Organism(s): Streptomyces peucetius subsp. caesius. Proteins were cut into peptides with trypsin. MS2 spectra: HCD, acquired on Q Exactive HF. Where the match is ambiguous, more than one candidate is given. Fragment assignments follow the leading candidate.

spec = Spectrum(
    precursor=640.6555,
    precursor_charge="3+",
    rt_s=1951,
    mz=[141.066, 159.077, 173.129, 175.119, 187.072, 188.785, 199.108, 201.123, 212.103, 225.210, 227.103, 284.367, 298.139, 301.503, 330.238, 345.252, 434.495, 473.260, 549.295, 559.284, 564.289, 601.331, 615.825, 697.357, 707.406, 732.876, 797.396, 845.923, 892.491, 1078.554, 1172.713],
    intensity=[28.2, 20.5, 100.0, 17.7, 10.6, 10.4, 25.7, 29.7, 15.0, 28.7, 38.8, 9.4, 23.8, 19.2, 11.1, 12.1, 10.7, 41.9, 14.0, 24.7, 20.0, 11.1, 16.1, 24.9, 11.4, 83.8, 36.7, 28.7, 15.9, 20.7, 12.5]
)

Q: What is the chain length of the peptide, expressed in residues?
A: The peptide has 18 residues.

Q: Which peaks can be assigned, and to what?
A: b2-H2O at 141.066 | b2 at 159.077 | y1 at 175.119 | int(PE-CO) at 199.108 | b3-H2O at 212.103 | int(PE) at 227.103 | int(APE) at 298.139 | y8++ at 473.260 | y10++ at 559.284 | y15+++ at 564.289 | y5 at 601.331 | y11++ at 615.825 | y12++ at 697.357 | y13++ at 732.876 | y14++ at 797.396 | y15++ at 845.923

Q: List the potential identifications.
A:
1. GTAPEAYIGDSTRPETVR - 99%
Further peaks fit a co-eluting peptide: SLGENAQYAVVK, 2+, precursor 639.84. Ions: b2 at 201.123 | y3 at 345.252 | y6 at 707.406 | y8 at 892.491 | y10 at 1078.554